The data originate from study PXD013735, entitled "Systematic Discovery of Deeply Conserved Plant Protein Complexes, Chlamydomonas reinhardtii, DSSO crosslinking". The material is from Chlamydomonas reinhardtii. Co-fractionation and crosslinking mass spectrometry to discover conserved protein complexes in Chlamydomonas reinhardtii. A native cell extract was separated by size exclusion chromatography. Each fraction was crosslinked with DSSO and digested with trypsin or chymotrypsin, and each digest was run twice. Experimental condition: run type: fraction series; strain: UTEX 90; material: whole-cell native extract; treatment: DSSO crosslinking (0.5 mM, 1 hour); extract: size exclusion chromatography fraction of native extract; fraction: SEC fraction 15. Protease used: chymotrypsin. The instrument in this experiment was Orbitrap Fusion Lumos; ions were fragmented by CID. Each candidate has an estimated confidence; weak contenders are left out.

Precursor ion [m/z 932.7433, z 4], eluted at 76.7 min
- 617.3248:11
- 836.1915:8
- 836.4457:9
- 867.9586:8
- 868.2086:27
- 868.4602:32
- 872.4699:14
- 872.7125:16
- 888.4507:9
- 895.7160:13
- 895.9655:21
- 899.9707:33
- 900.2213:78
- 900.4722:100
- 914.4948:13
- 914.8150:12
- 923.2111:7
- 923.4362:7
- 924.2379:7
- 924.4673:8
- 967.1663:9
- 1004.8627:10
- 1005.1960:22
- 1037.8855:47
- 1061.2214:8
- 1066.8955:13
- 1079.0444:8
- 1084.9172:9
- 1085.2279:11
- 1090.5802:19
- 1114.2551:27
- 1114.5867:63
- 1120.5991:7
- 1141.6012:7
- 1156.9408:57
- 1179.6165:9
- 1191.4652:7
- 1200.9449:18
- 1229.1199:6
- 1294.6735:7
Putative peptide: SARLSQVSAQLTQAEEAAKAAKTERDSALVSAAQQL (0.90)
PTMs: none
Chemical formula: C155H267N49O57
Precursor mass error: -1.6 ppm
Protein match: Uncharacterized protein (CHLRE_06g278255v5, A0A2K3DPC8)
Order taken from the database: S1-Q13, A14-K22, T23-A28, Q35-L36
Assigned peaks: y6 at 617.3248, y23++ at 1179.6165, b22++ at 1120.5991, b28+++ at 967.1663, b29+++ at 1004.8627, b30+++ at 1037.8855, b31+++ at 1066.8955, b32+++ at 1090.5802, b33+++ at 1114.2551, b34+++ at 1156.9408, b29+++ iso1 at 1005.1960, b33+++ iso1 at 1114.5867